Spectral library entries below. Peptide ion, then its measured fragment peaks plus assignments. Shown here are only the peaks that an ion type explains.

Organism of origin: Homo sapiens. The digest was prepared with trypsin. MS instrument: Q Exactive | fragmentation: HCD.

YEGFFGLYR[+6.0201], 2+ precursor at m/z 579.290
- 102.0559 ... 5.55 "imm E"
- 120.0814 ... 19.85 "imm F"
- 136.0762 ... 100.00 "imm Y"
- 143.1183 ... 2.37 "internal GL-CO"
- 171.1126 ... 2.85 "internal GL"
- 181.1396 ... 10.91 "y1"
- 265.1190 ... 49.66 "a2"
- 293.1139 ... 19.67 "b2"
- 327.1759 ... 5.62 "y2-NH3"
- 350.1353 ... 10.15 "b3"
- 409.1889 ... 2.56 "internal GFFG"
- 514.3099 ... 16.56 "y4"
- 661.3785 ... 25.42 "y5"
- 808.4464 ... 7.61 "y6"
- 848.4353 ... 2.82 "y7-NH3"
- 865.4689 ... 70.85 "y7"
- 994.5143 ... 13.81 "y8"
How sure: very strong, 99%

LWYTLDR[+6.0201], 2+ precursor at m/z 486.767
- 136.0764 ... 9.36 "imm Y"
- 159.0921 ... 17.47 "imm W"
- 181.1396 ... 31.64 "y1"
- 272.1764 ... 32.35 "a2"
- 279.1404 ... 5.44 "y2-NH3"
- 300.1713 ... 14.18 "b2"
- 392.2245 ... 4.96 "y3-NH3"
- 409.2506 ... 4.59 "y3"
- 421.7113 ... 3.06 "y6-NH3 2+"
- 510.3006 ... 24.98 "y4"
- 655.3528 ... 6.58 "y5-H2O"
- 656.3408 ... 4.46 "y5-NH3"
- 673.3629 ... 100.00 "y5"
- 859.4421 ... 18.69 "y6"
How sure: very strong, 99%